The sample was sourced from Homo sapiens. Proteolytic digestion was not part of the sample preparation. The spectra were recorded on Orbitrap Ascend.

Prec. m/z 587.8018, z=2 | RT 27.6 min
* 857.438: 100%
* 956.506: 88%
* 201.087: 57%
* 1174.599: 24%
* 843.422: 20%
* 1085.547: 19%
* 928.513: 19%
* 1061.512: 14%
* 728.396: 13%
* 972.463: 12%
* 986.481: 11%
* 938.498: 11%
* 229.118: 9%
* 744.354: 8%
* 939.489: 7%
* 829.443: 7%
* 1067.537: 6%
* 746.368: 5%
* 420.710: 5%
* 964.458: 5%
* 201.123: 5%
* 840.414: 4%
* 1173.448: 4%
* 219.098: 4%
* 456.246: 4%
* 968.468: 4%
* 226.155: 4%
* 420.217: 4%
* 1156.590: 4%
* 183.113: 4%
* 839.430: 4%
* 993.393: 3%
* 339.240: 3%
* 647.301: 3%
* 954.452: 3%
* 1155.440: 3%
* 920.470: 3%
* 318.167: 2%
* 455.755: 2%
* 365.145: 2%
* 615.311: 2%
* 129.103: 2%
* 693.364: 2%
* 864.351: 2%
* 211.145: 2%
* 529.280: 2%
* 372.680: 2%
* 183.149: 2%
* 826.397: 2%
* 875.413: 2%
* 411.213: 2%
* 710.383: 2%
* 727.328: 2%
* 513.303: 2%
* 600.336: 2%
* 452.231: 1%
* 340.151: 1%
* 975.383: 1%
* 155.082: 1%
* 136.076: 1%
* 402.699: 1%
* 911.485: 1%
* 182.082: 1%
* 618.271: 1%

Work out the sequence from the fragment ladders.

The 2+ precursor at m/z 587.8018 corresponds to a neutral mass of 1173.589 Da.

y ladder, read from the C-terminal end, beginning with water plus a proton (19.018):
y2 219.098: +200.080 = a gap consistent with A + E, or C + P
y3 318.167: +99.069 = V
y? 964.458: +646.291 = residues left unassigned
y? 1061.512: +97.054 = P
From the end of the y ladder to the whole peptide (MH+): 113.08 = L/I

b-ion ladder, read starting at the N-terminus, from a single proton (1.007):
b2 211.145: +210.138 = a gap consistent with L/I + P
b3 339.240: +128.095 = K
b5 513.303: +174.063 = a gap consistent with A + C, or S + S
b6 600.336: +87.033 = S
b7 728.396: +128.060 = Q
b8 857.438: +129.042 = E
b9 956.506: +99.068 = V
b10 1085.547: +129.041 = E
What is left from the last b ion to MH+ less water: 71.04 = A

The steps fix LPK[174.063 Da]SQEVEA, where a mass stands for residues that they leave open. L = Leu or Ile.

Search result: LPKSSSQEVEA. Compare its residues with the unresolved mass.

Gap 174.063 -> SS (174.064)
Calculated mass 1173.588 Da; observed 1173.589 Da.

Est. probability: 99%
Fragment ions: a2 183.149, y2-H2O 201.087, EV-CO internal 201.123, b2 211.145, y2 219.098, PK internal 226.155, EV internal 229.118, y3 318.167, b3 339.240, b8-H2O++ 420.217, b8-NH3++ 420.710, b5 513.303, b6 600.336, PKSSSQ internal 615.311, b7-H2O 710.383, b7 728.396, a8 829.443, b8-H2O 839.430, b8-NH3 840.414, b8 857.438, a9 928.513, b9-H2O 938.498, b9 956.506, y9 964.458, y10 1061.512, b10-H2O 1067.537, b10 1085.547, parent 1174.599